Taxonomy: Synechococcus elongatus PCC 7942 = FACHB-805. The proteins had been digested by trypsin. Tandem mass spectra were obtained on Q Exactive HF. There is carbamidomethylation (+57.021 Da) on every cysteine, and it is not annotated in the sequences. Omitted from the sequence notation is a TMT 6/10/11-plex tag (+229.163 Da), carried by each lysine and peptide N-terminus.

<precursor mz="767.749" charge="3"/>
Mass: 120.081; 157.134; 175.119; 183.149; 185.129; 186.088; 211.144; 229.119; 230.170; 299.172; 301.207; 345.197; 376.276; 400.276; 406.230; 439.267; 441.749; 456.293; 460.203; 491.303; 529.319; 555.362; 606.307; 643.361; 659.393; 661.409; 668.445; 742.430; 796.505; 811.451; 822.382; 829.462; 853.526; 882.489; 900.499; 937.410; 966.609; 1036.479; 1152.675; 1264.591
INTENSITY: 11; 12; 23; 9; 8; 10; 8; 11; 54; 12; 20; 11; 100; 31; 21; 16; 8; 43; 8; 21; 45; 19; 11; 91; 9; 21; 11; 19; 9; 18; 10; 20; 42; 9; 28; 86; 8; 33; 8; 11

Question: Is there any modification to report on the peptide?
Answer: None to report.

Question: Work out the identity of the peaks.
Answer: 120.08 is imm(F); 175.12 is y1; 230.17 is intact tag; 299.17 is int(IGQ); 345.20 is b1; 439.27 is y4-NH3; 456.29 is y4; 555.36 is y5; 606.31 is b3; 668.45 is y6; 796.51 is y7; 822.38 is b5; 853.53 is y8; 937.41 is b6; 966.61 is y9; 1036.48 is b7; 1152.68 is y11; 1264.59 is b9

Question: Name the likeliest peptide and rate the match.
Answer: DFNTDDVIDAIGQLVPLAR - 0.99

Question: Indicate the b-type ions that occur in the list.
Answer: b1, b3, b5, b6, b7 and b9.

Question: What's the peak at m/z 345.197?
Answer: The signal at m/z 345.197 corresponds to b1, namely the first residue (D), charge 1+.